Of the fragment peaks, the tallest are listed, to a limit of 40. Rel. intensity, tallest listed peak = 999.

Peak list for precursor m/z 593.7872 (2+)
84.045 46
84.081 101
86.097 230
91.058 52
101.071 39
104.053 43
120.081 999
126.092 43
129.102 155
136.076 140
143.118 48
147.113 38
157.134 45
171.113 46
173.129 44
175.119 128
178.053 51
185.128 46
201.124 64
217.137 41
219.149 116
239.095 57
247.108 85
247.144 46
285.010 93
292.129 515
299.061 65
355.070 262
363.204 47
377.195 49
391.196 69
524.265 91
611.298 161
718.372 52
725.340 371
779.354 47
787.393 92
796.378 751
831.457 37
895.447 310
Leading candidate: SGFVANSFAMR
Confidence in the match: 99%
Not ruled out: none
Formula: C52H79N15O15S
Monoisotopic mass: 1185.5601 Da
Error: -0.2 ppm
Matched intensity: 67%
Bond coverage: 7 of 10
Neutral mass: 1185.560 Da
Order not shown by the fragments: S1-F3, A9-M10
Peak annotations: 175.119 y1, 377.195 y3, 524.265 y4, 611.298 y5, 725.340 y6, 796.378 y7, 895.447 y8, 292.129 b3, 391.196 b4, 779.354 y7-17, 363.204 a4, 143.118 internal VA-28, 171.113 internal VA, 219.149 internal FV-28, 247.144 internal FV, 104.053 M immonium, 120.081 F immonium

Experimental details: Material from Staphylococcus aureus was analysed. Recorded for this sample: material: cytoplasmic proteins; method: label-free nanoLC-MS/MS. The protease used was trypsin.